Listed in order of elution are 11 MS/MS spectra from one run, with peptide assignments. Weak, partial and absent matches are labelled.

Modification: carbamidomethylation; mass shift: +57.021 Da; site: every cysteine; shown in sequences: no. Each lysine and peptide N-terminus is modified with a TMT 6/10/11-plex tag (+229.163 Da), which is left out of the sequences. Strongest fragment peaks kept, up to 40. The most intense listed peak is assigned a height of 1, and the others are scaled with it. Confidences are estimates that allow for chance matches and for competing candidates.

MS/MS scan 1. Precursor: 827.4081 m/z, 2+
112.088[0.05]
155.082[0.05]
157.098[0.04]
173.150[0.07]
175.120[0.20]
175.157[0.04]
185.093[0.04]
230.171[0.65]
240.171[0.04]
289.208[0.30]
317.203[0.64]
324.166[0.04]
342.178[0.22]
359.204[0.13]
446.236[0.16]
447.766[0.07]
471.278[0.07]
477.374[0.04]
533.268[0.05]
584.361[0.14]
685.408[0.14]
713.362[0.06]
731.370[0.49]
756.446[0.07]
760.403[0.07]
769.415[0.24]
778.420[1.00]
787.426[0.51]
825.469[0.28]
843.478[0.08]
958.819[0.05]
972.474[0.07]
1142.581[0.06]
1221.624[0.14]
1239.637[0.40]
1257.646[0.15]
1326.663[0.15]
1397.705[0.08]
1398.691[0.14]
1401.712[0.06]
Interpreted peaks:
ion	m/z
y_1 +R	175.120
y_3 +PS	359.204
y_4 +S	446.236
y_5 +S	533.268
y_7 +PT	731.370
b_1 +S	317.203
b_3 +PG	471.278
b_4 +L	584.361
b_5 +T	685.408
b_6 +A	756.446
y_3-NH3	342.178
y_7-H2O	713.362
y_10-H3PO4	972.474
y_12-H3PO4	1142.581
y_13-H3PO4	1239.637
b_7-H3PO4	825.469
a_1	289.208
parent-H3PO4^2+	778.420
internal PG	155.082
internal SP-CO	157.098
internal SP	185.093
R-NH3 immonium	112.088
tag ion	230.171
Leading candidate: SPGLTAS[+79.9663]PTSSPSR [95%]
Calculated monoisotopic mass: 1652.7974 Da | Explained intensity: 73% | Organism: Mus musculus | Observed mass: 1652.802 Da

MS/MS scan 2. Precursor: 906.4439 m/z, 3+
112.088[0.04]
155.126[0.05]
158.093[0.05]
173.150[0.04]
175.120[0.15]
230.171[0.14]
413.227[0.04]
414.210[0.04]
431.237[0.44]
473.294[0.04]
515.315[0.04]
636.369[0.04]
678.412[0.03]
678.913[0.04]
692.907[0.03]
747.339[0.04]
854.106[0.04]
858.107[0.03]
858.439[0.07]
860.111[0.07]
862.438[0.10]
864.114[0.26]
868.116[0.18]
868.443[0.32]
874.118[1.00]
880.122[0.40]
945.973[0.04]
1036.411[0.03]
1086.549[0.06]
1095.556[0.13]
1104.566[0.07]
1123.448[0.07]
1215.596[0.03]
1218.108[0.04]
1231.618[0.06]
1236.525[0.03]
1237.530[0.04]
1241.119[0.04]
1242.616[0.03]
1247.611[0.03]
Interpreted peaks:
ion	m/z
y_1 +R	175.120
y_4 +QGA	431.237
y_7 +NSD	747.339
y_9 +CE	1036.411
y_10 +S	1123.448
y_11 +L	1236.525
b_2 +ER	515.315
y_1-NH3	158.093
y_4-H2O	413.227
y_4-NH3	414.210
R-NH3 immonium	112.088
tag ion	230.171
y_11 13C	1237.530
Leading candidate: ERQSS[+79.9663]KNLLSCENSDQGAR [45%] / ERQS[+79.9663]SKNLLSCENSDQGAR [45%]
Too few site-determining ions to place the modification firmly.
Organism: Mus musculus | Observed mass: 2716.310 Da

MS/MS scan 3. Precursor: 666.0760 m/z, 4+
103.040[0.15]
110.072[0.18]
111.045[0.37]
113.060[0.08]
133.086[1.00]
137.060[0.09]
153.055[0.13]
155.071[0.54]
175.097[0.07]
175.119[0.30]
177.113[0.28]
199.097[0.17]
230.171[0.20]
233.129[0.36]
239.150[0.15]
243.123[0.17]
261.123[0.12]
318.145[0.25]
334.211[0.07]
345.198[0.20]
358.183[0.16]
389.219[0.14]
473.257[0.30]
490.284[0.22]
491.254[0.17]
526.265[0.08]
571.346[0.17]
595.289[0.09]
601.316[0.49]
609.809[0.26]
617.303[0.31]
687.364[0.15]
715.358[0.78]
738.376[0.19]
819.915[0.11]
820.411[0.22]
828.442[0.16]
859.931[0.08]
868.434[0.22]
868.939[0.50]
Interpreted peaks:
ion	m/z
y_1 +R	175.119
y_9^2+	491.254
b_1 +D	345.198
b_2 +Q	473.257
b_3 +Q	601.316
b_4 +N	715.358
b_5 +L	828.442
y_12-H3PO4^2+	609.809
y_15-H3PO4^2+	738.376
y_16-H3PO4^2+	819.915
y_17-H3PO4^2+	868.434
a_4	687.364
internal PYG	318.145
H immonium	110.072
tag ion	230.171
Leading candidate: DQQNLPYGVTPAS[+79.9663]PSGHSQGRR [80%] / DQQNLPYGVT[+79.9663]PASPSGHSQGRR [5%]
Too few site-determining ions to place the modification firmly.
Organism: Mus musculus | Observed mass: 2660.275 Da

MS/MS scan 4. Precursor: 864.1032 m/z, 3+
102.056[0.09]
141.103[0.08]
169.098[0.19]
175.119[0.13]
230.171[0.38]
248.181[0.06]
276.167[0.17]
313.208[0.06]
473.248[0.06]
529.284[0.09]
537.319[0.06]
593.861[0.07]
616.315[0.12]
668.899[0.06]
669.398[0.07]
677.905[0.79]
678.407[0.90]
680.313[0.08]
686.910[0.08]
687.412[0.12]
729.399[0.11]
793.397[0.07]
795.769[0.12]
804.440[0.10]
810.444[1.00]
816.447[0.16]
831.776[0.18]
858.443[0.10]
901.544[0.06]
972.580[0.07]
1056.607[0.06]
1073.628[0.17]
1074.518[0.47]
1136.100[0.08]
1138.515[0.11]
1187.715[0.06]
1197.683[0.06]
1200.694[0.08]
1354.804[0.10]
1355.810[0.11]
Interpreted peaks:
ion	m/z
y_1 +R	175.119
y_2 +T	276.167
b_4	680.313
b_5 +L	793.397
b_8 +ETD	1138.515
y_4-H3PO4	473.248
y_6-H3PO4	901.544
y_7-H3PO4	972.580
y_8-H3PO4	1073.628
y_8-H3PO4^2+	537.319
y_9-H3PO4^2+	593.861
y_11-H3PO4	1354.804
y_11-H3PO4^2+	677.905
b_3-CH4SO	529.284
b_4-CH4SO	616.315
b_5-CH4SO	729.399
b_6-CH4SO	858.443
b_8-CH4SO	1074.518
E immonium	102.056
tag ion	230.171
y_11-H3PO4^2+ 13C	678.407
y_11-H3PO4 13C	1355.810
Leading candidate: M[+15.9949]SESLETDPAITAAKQS[+79.9663]TR [95%]
Calculated monoisotopic mass: 2589.2763 Da | Explained intensity: 62% | Organism: Mus musculus | Observed mass: 2589.288 Da

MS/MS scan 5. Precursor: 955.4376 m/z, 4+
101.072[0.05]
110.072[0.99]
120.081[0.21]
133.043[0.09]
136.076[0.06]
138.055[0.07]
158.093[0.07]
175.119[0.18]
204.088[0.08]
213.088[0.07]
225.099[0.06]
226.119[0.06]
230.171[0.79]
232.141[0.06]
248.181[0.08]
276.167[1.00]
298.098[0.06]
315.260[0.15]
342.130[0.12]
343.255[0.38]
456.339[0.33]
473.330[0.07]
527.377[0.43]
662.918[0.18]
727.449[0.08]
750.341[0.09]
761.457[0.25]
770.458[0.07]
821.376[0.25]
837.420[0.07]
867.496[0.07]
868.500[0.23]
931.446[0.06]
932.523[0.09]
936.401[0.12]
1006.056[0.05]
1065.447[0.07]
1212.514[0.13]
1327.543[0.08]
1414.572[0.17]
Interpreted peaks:
ion	m/z
y_1 +R	175.119
y_2 +T	276.167
y_7	750.341
y_8 +A	821.376
y_9 +D	936.401
y_10 +E	1065.447
y_11 +F	1212.514
y_12 +D	1327.543
y_13 +S	1414.572
b_1 +L	343.255
b_2 +L	456.339
b_3 +A	527.377
b_6 +PED	868.500
b_8^2+ +VK	662.918
y_1-NH3	158.093
b_10-H3PO4^2+	761.457
b_12-H3PO4^2+	867.496
a_1	315.260
internal PD	213.088
internal HS	225.099
internal CH	298.098
internal PED	342.130
Q immonium	101.072
H immonium	110.072
F immonium	120.081
C(cam) immonium	133.043
tag ion	230.171
Leading candidate: LLAPEDVKQS[+79.9663]PDEFCHSDFEDASQGSDTR [99%]
Calculated monoisotopic mass: 3817.7184 Da | Explained intensity: 88% | Organism: Mus musculus | Observed mass: 3817.721 Da

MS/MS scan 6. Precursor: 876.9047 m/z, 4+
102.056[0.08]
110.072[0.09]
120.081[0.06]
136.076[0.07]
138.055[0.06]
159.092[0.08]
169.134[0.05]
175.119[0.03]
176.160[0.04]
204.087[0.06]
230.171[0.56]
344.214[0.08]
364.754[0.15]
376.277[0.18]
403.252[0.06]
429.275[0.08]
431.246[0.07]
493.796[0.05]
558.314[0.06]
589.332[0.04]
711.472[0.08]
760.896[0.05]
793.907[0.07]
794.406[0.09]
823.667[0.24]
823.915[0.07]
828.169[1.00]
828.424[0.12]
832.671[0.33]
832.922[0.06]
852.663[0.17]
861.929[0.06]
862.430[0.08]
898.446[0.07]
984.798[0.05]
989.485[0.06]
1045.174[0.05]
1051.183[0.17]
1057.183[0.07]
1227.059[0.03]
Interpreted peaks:
ion	m/z
y_1 +K	376.277
y_4^2+ +PVR	364.754
y_5^2+ +E	429.275
y_6^2+ +E	493.796
y_7^2+ +E	558.314
b_1 +N	344.214
b_2 +S	431.246
y_4-NH3	711.472
y_11-H3PO4^2+	793.907
b_10-H3PO4^2+	760.896
b_12-H3PO4^2+	861.929
a_2	403.252
a_3	589.332
E immonium	102.056
F immonium	120.081
W immonium	159.092
tag ion	230.171
y_11-H3PO4^2+ 13C	794.406
b_12-H3PO4^2+ 13C	862.430
Leading candidate: NSWGGFSEKS[+79.9663]SDWS[+79.9663]SEEEEPVRK [20%] / NSWGGFS[+79.9663]EKSSDWS[+79.9663]SEEEEPVRK [15%] / NSWGGFSEKS[+79.9663]SDWSS[+79.9663]EEEEPVRK [15%] / NSWGGFS[+79.9663]EKSSDWSS[+79.9663]EEEEPVRK [15%]
Too few site-determining ions to place the modification firmly.
Observed mass: 3503.590 Da

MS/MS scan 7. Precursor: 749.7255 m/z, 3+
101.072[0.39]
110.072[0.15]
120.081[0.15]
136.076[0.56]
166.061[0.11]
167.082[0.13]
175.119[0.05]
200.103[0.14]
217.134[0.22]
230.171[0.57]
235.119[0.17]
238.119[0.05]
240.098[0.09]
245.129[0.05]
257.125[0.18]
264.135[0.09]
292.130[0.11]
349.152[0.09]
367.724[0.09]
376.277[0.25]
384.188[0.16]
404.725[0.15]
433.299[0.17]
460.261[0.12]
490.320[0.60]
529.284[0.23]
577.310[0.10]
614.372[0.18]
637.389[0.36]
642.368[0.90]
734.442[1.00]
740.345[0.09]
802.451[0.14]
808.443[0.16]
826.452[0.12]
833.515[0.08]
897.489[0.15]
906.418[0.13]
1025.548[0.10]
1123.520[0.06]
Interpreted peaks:
ion	m/z
y_1 +K	376.277
y_2 +G	433.299
y_3 +G	490.320
y_4 +F	637.389
y_5 +P	734.442
y_5^2+	367.724
y_6 +V	833.515
b_2 +TE	460.261
b_4 +S[+79.9663]L	740.345
b_8	1123.520
b_3-H3PO4	529.284
b_4-H3PO4	642.368
b_6-H3PO4	826.452
b_6-H2O	906.418
b_7-H3PO4	897.489
b_8-H3PO4	1025.548
internal AQ	200.103
internal PF-CO	217.134
internal PF	245.129
internal QQ	257.125
internal QY-CO	264.135
internal QY	292.130
internal PSAQ	384.188
Q immonium	101.072
F immonium	120.081
Y immonium	136.076
tag ion	230.171
Leading candidate: TES[+79.9663]LPSAQQYVPFGGK [98%]
Calculated monoisotopic mass: 2246.1390 Da | Explained intensity: 82% | Organism: Mus musculus | Observed mass: 2246.155 Da

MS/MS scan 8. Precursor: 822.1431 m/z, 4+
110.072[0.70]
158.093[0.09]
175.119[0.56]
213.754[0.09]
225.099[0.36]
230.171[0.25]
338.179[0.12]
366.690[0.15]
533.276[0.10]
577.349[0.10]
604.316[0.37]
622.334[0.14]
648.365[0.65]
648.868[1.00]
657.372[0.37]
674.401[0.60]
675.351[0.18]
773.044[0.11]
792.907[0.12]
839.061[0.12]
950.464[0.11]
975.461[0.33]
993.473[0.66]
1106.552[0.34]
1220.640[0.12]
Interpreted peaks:
ion	m/z
y_1 +R	175.119
y_5	577.349
y_6 +P	674.401
b_3 +SSE	533.276
b_4 +A	604.316
b_5 +A	675.351
b_9	993.473
b_10 +L	1106.552
y_1-NH3	158.093
y_6-NH3	657.372
y_12-H3PO4^2+	648.365
y_15-H3PO4^2+	792.907
b_9-H2O	975.461
internal SH	225.099
H immonium	110.072
tag ion	230.171
y_12-H3PO4^2+ 13C	648.868
Leading candidate: SSEAAGSSSLISHCSSDPADRLS[+79.9663]PFLAAR [35%] / SSEAAGSSSLIS[+79.9663]HCSSDPADRLSPFLAAR [25%] / SSEAAGSSSLISHCS[+79.9663]SDPADRLSPFLAAR [15%] / SSEAAGSSSLISHCSS[+79.9663]DPADRLSPFLAAR [10%]
Too few site-determining ions to place the modification firmly.
Organism: Mus musculus | Observed mass: 3284.543 Da

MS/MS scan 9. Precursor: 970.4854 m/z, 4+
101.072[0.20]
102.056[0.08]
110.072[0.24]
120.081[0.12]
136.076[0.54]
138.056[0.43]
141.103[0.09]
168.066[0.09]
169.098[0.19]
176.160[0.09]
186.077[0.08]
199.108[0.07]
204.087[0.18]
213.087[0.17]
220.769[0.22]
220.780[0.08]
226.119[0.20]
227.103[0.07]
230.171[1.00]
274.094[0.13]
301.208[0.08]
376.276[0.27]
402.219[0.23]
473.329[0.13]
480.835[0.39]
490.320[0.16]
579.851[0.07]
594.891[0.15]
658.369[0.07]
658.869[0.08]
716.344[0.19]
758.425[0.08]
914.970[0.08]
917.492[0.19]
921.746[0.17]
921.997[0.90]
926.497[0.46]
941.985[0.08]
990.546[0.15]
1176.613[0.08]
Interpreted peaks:
ion	m/z
y_1 +K	376.276
y_3 +GG	490.320
y_5^2+ +KI	480.835
y_7^2+ +LD	594.891
b_2 +GD	402.219
b_6	716.344
b_9^2+ +KLE	658.369
b_11^2+ +LS	758.425
b_14-H3PO4^2+	914.970
Q immonium	101.072
E immonium	102.056
tag ion	230.171
b_9^2+ 13C	658.869
Leading candidate: GDAAGDKLELSEDS[+79.9663]PNS[+79.9663]EQELDKIGGK [80%]
Observed mass: 3877.912 Da

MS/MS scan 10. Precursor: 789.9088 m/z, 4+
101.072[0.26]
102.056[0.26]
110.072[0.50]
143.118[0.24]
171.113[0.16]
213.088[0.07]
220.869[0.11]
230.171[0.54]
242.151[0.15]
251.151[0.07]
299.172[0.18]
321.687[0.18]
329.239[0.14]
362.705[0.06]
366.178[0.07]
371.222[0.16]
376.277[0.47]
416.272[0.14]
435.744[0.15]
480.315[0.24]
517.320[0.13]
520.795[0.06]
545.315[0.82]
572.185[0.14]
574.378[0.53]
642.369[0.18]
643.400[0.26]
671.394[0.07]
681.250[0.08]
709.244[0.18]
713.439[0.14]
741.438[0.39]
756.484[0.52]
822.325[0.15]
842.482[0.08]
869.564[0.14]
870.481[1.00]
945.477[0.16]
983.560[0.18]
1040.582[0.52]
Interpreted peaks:
ion	m/z
y_1 +K	376.277
y_3 +PT	574.378
b_1 +V	329.239
b_2 +S	416.272
b_3 +E	545.315
b_4 +P	642.369
b_5 +V	741.438
b_6 +E	870.481
b_7 +I	983.560
b_8 +G	1040.582
y_4-H3PO4	643.400
y_5-H3PO4	756.484
y_6-H3PO4	869.564
a_3	517.320
a_5	713.439
a_6	842.482
internal IG-CO	143.118
internal IG	171.113
internal PD	213.088
internal IQ	242.151
internal HL	251.151
internal GIQ	299.172
internal DHL	366.178
internal PDEDD	572.185
internal PDEDDH	709.244
Q immonium	101.072
E immonium	102.056
H immonium	110.072
tag ion	230.171
Leading candidate: VSEPVEIGIQVTPDEDDHLLS[+79.9663]PTK [99%]
Calculated monoisotopic mass: 3155.6045 Da | Explained intensity: 86% | Organism: Mus musculus | Observed mass: 3155.606 Da

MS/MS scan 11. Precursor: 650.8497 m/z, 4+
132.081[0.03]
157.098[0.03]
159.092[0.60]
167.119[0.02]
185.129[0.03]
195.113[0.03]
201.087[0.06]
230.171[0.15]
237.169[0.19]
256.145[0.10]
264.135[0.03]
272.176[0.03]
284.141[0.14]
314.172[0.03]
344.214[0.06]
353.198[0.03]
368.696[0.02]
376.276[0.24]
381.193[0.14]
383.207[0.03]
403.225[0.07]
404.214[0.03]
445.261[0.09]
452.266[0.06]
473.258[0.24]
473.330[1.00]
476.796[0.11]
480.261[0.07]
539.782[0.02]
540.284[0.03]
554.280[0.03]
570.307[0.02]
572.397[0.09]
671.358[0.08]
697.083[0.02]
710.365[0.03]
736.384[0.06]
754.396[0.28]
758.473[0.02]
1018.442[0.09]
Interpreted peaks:
ion	m/z
y_1 +K	376.276
y_2 +P	473.330
y_2^2+	237.169
y_3 +V	572.397
y_4 +W	758.473
y_6^2+ +PP	476.796
b_1 +N	344.214
b_2 +E	473.258
b_3 +P	570.307
b_4 +T	671.358
b_5-H3PO4	754.396
b_7-H2O	1018.442
a_2	445.261
internal PP-CO	167.119
internal LA	185.129
internal PP	195.113
internal AE	201.087
internal PW-CO	256.145
internal PW	284.141
internal LAE	314.172
internal PPW	381.193
internal PWV	383.207
internal PPWV	480.261
W immonium	159.092
tag ion	230.171
Leading candidate: NEPTT[+79.9663]PSWLAEIPPWVPK [95%]
Calculated monoisotopic mass: 2599.3493 Da | Explained intensity: 88% | Organism: Mus musculus | Observed mass: 2599.370 Da

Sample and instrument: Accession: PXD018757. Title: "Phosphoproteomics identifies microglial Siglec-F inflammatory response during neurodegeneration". The specimen is from Mus musculus. Sample conditions: method: TMT labelled, phosphopeptide enrichment, LC-MS/MS. Proteins were proteolysed with trypsin. Fragmentation by HCD.